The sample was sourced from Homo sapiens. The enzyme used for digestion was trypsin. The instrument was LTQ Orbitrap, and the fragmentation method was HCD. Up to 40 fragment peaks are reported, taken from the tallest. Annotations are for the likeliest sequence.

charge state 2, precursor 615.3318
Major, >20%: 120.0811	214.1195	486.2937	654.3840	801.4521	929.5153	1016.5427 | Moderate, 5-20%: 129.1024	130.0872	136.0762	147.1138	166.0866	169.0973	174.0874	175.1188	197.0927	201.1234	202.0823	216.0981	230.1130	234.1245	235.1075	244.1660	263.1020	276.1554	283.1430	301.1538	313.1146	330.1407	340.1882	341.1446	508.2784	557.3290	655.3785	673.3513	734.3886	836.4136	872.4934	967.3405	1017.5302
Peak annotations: immonium F (120.0811), y(1)-H2O (129.1024), y(1)-NH3 (130.0872), y(1) (147.1138), int(PA) (169.0973), int(NS-CO) (174.0874), b(2)-NH3 (197.0927), int(NS) (202.0823), b(2) (214.1195), int(SGA) (216.0981), y(2) (276.1554), b(3)-H2O (283.1430), b(3) (301.1538), int(NSGA) (330.1407), int(PIE) (340.1882), b(4)-NH3 (341.1446), y(4) (486.2937), int(PAPIE) (508.2784), y(5) (557.3290), y(6) (654.3840), y(7) (801.4521), y(8) (872.4934), y(9) (929.5153), y(10) (1016.5427)
Putative peptide: VNSGAFPAPIEK, firm, 99%
Calculated mass: 1228.6452 Da; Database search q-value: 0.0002; Observed mass: 1228.649 Da; Stretches of unproven order: V1-N2, P9-I10